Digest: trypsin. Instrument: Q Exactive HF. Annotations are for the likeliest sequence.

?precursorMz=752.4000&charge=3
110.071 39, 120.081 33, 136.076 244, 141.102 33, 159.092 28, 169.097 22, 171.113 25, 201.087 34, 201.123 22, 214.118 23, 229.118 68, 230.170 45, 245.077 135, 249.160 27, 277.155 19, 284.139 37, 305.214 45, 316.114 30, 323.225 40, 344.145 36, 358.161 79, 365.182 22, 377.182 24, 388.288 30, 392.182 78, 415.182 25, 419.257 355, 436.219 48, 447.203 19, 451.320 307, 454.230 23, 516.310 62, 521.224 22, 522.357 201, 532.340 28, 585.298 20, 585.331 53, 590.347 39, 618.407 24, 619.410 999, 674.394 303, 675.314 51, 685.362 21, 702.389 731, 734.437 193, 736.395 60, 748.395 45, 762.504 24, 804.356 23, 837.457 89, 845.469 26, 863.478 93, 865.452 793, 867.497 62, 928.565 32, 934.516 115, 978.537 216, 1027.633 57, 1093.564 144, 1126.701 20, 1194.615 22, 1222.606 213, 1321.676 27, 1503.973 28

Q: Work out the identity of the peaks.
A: y(1)+ (451.320); y(2)+ (522.357); y(3)+ (619.410); y(4)+ (734.437); y(5)+ (863.478); y(6)+ (934.516); b(1)+ (419.257); b(2)+ (516.310); b(3)+ (702.389); b(4)+ (865.452); b(5)+ (978.537); b(6)+ (1093.564); b(7)+ (1222.606); b(8)+ (1321.676); y(5)-H2O+ (845.469); b(3)-NH3+ (685.362); a(3)+ (674.394); a(4)+ (837.457); a(7)+ (1194.615); PA-CO internal (141.102); PA internal (169.097); VA internal (171.113); AE internal (201.087); ID-CO internal (201.123); ID internal (229.118); DE internal (245.077); YI-CO internal (249.160); YI internal (277.155); PW internal (284.139); AED internal (316.114); DEV internal (344.145); IDE internal (358.161); YID internal (392.182); DEVA internal (415.182); PWY internal (447.203); YIDE internal (521.224); PWYID internal (675.314); PWYIDE internal (804.356); Imm-Y (136.076); Imm-W (159.092); intact tag (305.214)

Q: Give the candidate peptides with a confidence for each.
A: [TMTpro]-NPWYIDEVAEDPAK[TMTpro]
Confidence in the match: 0.99
Other contenders: n/a